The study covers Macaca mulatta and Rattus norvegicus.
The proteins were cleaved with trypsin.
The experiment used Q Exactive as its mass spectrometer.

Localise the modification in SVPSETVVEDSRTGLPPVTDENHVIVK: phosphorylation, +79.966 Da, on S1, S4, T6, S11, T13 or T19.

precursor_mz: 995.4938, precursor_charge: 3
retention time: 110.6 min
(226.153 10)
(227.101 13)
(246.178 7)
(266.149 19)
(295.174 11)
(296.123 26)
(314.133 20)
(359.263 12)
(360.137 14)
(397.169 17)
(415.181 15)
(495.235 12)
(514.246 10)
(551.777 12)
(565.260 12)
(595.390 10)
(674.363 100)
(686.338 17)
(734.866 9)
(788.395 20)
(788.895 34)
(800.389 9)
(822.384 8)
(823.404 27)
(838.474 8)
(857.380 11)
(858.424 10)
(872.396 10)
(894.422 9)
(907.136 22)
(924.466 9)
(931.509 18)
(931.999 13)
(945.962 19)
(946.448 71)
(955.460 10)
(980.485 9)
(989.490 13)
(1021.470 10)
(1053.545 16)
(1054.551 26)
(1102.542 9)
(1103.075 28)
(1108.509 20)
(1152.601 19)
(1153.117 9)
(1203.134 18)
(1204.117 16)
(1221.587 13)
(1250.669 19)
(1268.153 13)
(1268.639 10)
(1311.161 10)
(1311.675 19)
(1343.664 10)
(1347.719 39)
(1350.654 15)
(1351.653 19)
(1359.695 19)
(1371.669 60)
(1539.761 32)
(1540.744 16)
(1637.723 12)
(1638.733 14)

Agreement with y24^2+ at 1311.161 and y25^2+ at 1359.695 is found for S1 but not for S4. S1, not T6, is consistent with y22^2+ at 1203.134, y24^2+ at 1311.161 and y25^2+ at 1359.695. S1 accounts for y20^2+ at 1103.075, y21^2+ at 1152.601 and y25^2+ at 1359.695, which S11 cannot do. The modification is assigned to S1: S[Phospho]VPSETVVEDSRTGLPPVTDENHVIVK.

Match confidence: firm
Fragment assignments: 246.178 y2 | 266.149 b3-H3PO4 | 296.123 internal PSE-H2O | 314.133 internal PSE | 359.263 y3 | 415.181 internal PSET | 514.246 internal PSETV | 595.390 y5 | 674.363 y12^2+ | 838.474 y7 | 931.509 y17^2+ | 989.490 prec-H2O^3+ | 1053.545 y19^2+ | 1054.551 y9 | 1103.075 y20^2+ | 1152.601 y21^2+ | 1203.134 y22^2+ | 1250.669 y11 | 1311.161 y24^2+ | 1347.719 y12 | 1359.695 y25^2+ | 1539.761 b15-H3PO4 | 1637.723 b15 | 1638.733 b15 13C